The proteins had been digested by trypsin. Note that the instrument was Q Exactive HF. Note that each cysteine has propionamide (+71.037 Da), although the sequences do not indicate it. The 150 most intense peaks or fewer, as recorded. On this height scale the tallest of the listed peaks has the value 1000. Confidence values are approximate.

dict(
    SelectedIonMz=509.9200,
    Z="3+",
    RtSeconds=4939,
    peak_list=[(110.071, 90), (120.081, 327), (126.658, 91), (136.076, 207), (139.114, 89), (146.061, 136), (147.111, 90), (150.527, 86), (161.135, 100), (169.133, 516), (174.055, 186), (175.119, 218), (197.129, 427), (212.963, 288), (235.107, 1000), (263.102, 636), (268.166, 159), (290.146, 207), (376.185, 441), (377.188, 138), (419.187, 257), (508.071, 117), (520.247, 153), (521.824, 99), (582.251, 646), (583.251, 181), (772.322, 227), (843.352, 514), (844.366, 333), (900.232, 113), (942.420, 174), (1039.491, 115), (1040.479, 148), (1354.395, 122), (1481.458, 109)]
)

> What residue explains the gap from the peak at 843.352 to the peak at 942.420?
With a residue mass of 99.068, valine (V) matches the gap of 99.068.

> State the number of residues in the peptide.
12 amino acid residues.

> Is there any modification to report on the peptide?
Yes. Modification(s): oxidation to kynurenine on W8.

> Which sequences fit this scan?
DFLIPVAW[+3.9949]YEDR (90%)

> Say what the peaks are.
235.107  a2
582.251  y4
263.102  b2
169.133  PV-CO internal
843.352  y6
376.185  b3
197.129  PV internal
120.081  Imm-F
419.187  y3
772.322  y5
175.119  y1
136.076  Imm-Y
290.146  y2
583.251  y4 13C
942.420  y7
268.166  PVA internal
520.247  y8(2+)
377.188  b3 13C
1039.491  y8